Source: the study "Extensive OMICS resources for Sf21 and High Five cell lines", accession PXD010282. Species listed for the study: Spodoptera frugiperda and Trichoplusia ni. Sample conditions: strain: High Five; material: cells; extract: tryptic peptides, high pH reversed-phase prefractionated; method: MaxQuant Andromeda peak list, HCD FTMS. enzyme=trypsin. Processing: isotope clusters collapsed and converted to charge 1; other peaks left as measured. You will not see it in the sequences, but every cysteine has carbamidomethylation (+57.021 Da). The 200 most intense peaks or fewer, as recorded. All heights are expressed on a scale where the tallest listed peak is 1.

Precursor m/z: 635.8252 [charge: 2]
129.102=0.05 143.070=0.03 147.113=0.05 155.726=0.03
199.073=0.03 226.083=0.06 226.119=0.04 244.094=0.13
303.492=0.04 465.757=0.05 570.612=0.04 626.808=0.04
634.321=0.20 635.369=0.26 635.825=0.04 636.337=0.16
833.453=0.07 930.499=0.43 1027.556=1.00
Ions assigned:
ion	m/z
y(9)	1027.556
y(8)	930.499
b(2)	244.094
y(7)	833.453
b(2)-H2O	226.083
y(1)	147.113
y(8)++	465.757
y(1)-H2O	129.102
parent++	635.825
int PQ	226.119
Proposed peptides: {"ENPPAKPQFDK": "probable, 90%"}
PTMs: none; Molecular formula: C57H87N15O18; Precursor mass error: +0.4 ppm; Bond coverage: 4 of 10; Source protein: Histone chaperone asf1 (LOC113508995, A0A7E5X5V5); Protein positions: 126-136; Neutral mass: 1269.636 Da